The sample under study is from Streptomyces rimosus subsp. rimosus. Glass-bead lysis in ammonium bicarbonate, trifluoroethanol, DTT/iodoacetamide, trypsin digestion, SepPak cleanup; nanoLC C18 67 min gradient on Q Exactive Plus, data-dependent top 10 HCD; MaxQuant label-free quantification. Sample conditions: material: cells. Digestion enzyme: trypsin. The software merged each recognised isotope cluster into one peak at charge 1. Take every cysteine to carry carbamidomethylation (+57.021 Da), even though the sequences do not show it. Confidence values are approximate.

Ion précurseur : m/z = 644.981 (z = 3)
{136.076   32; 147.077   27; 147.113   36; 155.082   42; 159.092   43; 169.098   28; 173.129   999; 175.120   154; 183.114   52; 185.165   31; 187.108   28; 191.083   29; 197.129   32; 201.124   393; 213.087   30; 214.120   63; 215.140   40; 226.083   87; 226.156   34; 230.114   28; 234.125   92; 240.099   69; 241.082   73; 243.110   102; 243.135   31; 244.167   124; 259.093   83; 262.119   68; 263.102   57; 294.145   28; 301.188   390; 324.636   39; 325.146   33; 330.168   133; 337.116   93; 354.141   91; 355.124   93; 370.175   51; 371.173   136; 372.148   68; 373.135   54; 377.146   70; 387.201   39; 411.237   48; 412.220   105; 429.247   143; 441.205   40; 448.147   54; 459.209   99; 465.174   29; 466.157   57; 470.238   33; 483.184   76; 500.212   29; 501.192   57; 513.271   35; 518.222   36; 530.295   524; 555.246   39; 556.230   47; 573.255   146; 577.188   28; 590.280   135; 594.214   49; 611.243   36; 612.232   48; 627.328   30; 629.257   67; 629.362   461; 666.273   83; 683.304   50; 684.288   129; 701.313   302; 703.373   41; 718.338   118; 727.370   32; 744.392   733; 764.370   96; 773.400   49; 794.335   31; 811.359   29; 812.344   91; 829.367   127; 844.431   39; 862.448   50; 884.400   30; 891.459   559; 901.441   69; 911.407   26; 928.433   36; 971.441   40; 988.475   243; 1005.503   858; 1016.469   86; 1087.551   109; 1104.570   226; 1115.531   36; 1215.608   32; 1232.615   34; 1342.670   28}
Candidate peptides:
- SLEENQQVNFDVTQGPK (almost certain)
Modifications: none
Chemical formula: C82H129N23O31
Intensity explained: 76%
Bond coverage: 15 of 16
Protein match: Cold shock-like protein 7.0 (SRIMR7_21850, A0ABY3Z5G4)
Protein positions: 41-57
Species: Streptomyces rimosus
Residues the ladder does not order: S1-L2
Matched peaks:
y1 147.113
int GP 155.082
a2 173.129
b2-H2O 183.114
b2 201.124
int VN 214.120
int LE-CO 215.140
y2-H2O 226.156
int TQ 230.114
int NF-CO 234.125
int EE-H2O 241.082
int NQ 243.110
int LE 243.135
y2 244.167
int EE 259.093
int NF 262.119
int FD 263.102
y3 301.188
b3 330.168
int EEN-H2O 355.124
int EEN 373.135
int NFD 377.146
y4-H2O 411.237
y4-NH3 412.220
y4 429.247
b4 459.209
int NQQV 470.238
int ENQQ 500.212
int EENQ 501.192
y5-NH3 513.271
y5 530.295
b5-H2O 555.246
b5-NH3 556.230
b5 573.255
y6 629.362
b6-H2O 683.304
b6-NH3 684.288
b6 701.313
y7-NH3 727.370
y7 744.392
b7-H2O 811.359
b7-NH3 812.344
b7 829.367
y8 891.459
b8-NH3 911.407
b8 928.433
y9-NH3 988.475
y9 1005.503
y10-NH3 1087.551
y10 1104.570
y11-NH3 1215.608
y12-H2O 1342.670